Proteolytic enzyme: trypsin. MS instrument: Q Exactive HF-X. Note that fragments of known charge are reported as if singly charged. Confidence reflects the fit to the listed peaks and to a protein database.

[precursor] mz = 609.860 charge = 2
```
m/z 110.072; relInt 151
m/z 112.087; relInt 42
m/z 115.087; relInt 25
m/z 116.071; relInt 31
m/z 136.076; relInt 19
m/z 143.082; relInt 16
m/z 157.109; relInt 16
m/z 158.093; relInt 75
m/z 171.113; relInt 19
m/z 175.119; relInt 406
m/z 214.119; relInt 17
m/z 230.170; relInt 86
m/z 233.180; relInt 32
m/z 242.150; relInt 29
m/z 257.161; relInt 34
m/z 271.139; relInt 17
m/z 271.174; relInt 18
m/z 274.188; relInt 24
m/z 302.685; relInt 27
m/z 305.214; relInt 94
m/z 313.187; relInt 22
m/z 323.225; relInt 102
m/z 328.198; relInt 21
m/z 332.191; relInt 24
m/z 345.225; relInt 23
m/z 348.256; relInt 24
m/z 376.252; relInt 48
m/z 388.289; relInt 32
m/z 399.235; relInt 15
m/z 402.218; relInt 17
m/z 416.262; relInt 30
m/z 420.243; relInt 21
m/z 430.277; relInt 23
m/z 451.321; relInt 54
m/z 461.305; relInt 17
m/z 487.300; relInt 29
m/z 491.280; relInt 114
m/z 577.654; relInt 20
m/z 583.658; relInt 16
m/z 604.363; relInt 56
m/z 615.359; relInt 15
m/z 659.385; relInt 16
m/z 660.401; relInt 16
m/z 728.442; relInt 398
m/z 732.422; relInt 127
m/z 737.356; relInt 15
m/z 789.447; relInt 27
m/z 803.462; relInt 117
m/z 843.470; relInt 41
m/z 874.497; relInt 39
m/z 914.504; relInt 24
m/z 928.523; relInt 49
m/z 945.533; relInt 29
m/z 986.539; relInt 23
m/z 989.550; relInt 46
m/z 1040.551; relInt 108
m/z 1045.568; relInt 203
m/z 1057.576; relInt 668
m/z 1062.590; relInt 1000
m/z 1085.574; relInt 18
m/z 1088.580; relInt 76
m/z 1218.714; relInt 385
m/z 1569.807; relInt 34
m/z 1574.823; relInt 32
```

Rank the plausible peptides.
1. (tmtpro)-ADLQAAAVR - 0.99

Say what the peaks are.
175.119 [y1] | 728.442 [y7] | 1218.714 [p] | 732.422 [b4] | 803.462 [b5] | 491.280 [b2] | 305.214 [whole tag] | 158.093 [y1-NH3] | 604.363 [b3] | 376.252 [b1] | 112.087 [Imm-R-NH3] | 843.470 [y8] | 874.497 [b6] | 257.161 [y2-NH3] | 416.262 [y4] | 487.300 [y5] | 945.533 [b7] | 242.150 [int(AAV)] | 274.188 [y2] | 348.256 [a1] | 345.225 [y3] | 313.187 [int(LQA)] | 328.198 [y3-NH3] | 271.139 [int(QAA)] | 214.119 [int(AAA)] | 157.109 [y1-H2O] | 399.235 [y4-NH3] | 615.359 [y6]

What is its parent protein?
Protein HGH1 homolog (HGH1, Q9BTY7), residues 35 to 43.

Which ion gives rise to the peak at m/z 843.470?
m/z: 843.470 | Ion: y8 | Description: the last 8 residues (DLQAAAVR), charge 1+

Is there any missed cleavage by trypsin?
No.

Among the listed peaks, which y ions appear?
y1, y2, y3, y4, y5, y6, y7 and y8.